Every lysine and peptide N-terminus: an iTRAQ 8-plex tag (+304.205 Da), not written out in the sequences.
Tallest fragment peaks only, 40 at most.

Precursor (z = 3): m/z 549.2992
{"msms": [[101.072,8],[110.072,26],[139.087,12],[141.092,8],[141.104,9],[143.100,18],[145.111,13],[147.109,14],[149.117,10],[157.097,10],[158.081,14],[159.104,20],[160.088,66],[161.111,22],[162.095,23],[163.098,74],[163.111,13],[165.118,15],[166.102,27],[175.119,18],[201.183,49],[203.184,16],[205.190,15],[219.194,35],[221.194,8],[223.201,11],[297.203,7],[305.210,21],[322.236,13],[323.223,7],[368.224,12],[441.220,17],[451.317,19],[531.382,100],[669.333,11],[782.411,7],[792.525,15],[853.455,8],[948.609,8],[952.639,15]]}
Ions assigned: 175.119 [y1] | 441.220 [y3] | 669.333 [y5] | 782.411 [y6] | 853.455 [y7] | 101.072 [immonium Q] | 110.072 [immonium H]
Peptide matches:
* TTQSAAIIDHER (confidence 90%)
Modified residues: only the fixed ones | Formula: C62[13C]7H116N21[15N]O24 | Calculated monoisotopic mass: 1644.8738 Da | Precursor error: +1.2 ppm | Cleavages seen: 5 of 11 | Neutral mass: 1644.876 Da | Order taken from the database: T1-A5, I8-D9, H10-E11

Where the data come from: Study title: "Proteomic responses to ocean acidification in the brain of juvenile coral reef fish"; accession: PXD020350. Sample species: Acanthochromis polyacanthus. Digestion protease: trypsin. The peptides were measured on Q Exactive HF.